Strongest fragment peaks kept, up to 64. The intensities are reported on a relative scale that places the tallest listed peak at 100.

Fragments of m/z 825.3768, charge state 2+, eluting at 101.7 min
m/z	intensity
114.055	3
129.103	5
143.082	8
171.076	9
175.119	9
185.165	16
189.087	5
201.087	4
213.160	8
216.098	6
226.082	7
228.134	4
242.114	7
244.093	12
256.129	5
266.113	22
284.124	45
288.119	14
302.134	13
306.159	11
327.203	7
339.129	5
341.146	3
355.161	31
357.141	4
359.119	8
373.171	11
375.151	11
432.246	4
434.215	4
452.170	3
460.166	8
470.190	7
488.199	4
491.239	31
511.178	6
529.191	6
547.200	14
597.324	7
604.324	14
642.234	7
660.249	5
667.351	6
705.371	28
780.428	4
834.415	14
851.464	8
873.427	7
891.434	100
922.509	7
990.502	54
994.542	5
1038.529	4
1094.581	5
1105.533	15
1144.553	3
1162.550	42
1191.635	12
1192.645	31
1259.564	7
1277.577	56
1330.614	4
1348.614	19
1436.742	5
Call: (ac)-ASTADGDVGETLGQMR (prob. 0.99)
Modifications: acetylation on the N-terminus
Molecular formula: C65H108N20O28S
Mass error: +1.7 ppm
Peak labels: 114.06 is b1; 171.08 is int ST-18; 175.12 is y1; 189.09 is int ST; 201.09 is b2; 244.09 is int ADG; 284.12 is b3-18; 288.12 is int TAD; 302.13 is b3; 306.16 is y2; 355.16 is b4-18; 359.12 is int ADGD; 373.17 is b4; 375.15 is int STAD; 434.22 is y3; 470.19 is b5-18; 488.20 is b5; 491.24 is y4; 604.32 is y5; 642.23 is b7-18; 660.25 is b7; 705.37 is y6; 834.42 is y7; 873.43 is y8-18; 891.43 is y8; 990.50 is y9; 1105.53 is y10; 1162.55 is y11; 1259.56 is y12-18; 1277.58 is y12; 1330.61 is y13-18; 1348.61 is y13

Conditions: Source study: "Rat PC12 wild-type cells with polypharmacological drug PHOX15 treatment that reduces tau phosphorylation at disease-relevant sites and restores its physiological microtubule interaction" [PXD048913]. Sample from Rattus norvegicus. Proteolysis was carried out with trypsin. Instrument = Q Exactive.